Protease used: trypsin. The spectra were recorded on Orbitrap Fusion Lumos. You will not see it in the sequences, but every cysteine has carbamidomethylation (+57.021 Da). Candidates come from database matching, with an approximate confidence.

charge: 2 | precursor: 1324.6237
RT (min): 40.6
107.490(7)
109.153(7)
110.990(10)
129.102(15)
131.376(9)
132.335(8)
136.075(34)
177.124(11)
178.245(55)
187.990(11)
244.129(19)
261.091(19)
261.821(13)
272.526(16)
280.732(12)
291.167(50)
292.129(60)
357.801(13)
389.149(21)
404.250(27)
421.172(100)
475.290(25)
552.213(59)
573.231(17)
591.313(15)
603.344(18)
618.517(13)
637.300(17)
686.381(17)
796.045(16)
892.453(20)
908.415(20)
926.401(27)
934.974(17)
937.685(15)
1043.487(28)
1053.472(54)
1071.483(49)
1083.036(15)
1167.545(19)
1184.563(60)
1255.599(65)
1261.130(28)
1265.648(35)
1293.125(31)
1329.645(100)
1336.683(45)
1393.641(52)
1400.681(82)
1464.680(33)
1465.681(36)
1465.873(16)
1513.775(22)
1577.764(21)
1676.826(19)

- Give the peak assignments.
  y3 +GSK (291.17) | y4 +I (404.25) | y5 +A (475.29) | y6 +Q (603.34) | y9 +AAM(ox) (892.45) | y11 +M(ox)Q (1167.55) | y13 +PE (1393.64) | y14 +A (1464.68) | y15 +I (1577.76) | y17++ +KY (934.97) | b2 +YQ (292.13) | b3 +E (421.17) | b4 +M (552.21) | b7 +IDK (908.42) | b8 +Y (1071.48) | b9 +I (1184.56) | b10 +A (1255.60) | y1-H2O (129.10) | y7-CH4SO (686.38) | y13-CH4SO (1329.65) | y14-CH4SO (1400.68) | y15-CH4SO (1513.78) | y16-CH4SO (1676.83) | b8-H2O (1053.47) | a8 (1043.49) | internal DK (244.13) | internal EM (261.09) | internal QEM (389.15) | internal PEM(ox)QA (573.23) | immonium Y (136.08) | y14 13C (1465.68)

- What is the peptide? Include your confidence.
  YQEMIDKYIAPEM(ox)QAAM(ox)QAIGSK (99%)

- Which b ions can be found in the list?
  b2, b3, b4, b7, b8, b9 and b10.

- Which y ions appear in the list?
  y3, y4, y5, y6, y9, y11, y13, y14, y15 and y17.

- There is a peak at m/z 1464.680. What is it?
  The peak at m/z 1464.680 belongs to y14, i.e. the last 14 residues (APEMQAAMQAIGSK), charge 1+.

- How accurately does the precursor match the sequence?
  Using the theoretical m/z of 1324.6239, one obtains an error of -0.1 ppm.